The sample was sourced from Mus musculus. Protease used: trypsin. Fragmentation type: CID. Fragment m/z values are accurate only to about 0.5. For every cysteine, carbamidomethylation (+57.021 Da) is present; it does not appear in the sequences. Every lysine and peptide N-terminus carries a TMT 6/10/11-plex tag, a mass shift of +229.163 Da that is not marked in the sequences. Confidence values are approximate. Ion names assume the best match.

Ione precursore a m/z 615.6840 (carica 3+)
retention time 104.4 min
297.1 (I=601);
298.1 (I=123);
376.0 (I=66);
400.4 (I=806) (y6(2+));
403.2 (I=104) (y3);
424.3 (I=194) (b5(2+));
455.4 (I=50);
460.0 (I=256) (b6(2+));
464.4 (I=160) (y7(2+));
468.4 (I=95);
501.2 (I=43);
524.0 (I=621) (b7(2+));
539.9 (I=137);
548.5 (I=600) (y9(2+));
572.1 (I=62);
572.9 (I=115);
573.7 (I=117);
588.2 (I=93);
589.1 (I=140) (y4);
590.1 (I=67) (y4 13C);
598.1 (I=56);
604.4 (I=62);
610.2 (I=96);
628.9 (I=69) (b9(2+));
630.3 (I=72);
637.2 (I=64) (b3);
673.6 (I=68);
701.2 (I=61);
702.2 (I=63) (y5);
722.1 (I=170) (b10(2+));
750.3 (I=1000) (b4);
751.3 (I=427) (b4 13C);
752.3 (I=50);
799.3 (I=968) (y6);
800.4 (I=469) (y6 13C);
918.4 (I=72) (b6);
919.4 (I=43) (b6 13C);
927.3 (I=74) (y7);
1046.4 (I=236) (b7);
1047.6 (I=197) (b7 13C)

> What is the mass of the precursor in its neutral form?
In daltons, 1844.030, from (m/z − 1.00728) × 3.

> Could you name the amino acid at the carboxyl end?
R, that is, arginine.

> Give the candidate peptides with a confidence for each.
LFFLPAQPLWNNR
Chance of being right: 99%
Could also be: none

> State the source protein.
Double-strand-break repair protein rad21 homolog (Rad21, Q61550), residues 372 to 384.

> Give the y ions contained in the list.
y3, y4, y5, y6, y7 and y9.

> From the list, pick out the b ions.
b3, b4, b5, b6, b7, b9 and b10.

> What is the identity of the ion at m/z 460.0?
The peak at m/z 460.0 belongs to b6(2+), i.e. the first 6 residues (LFFLPA), charge 2+.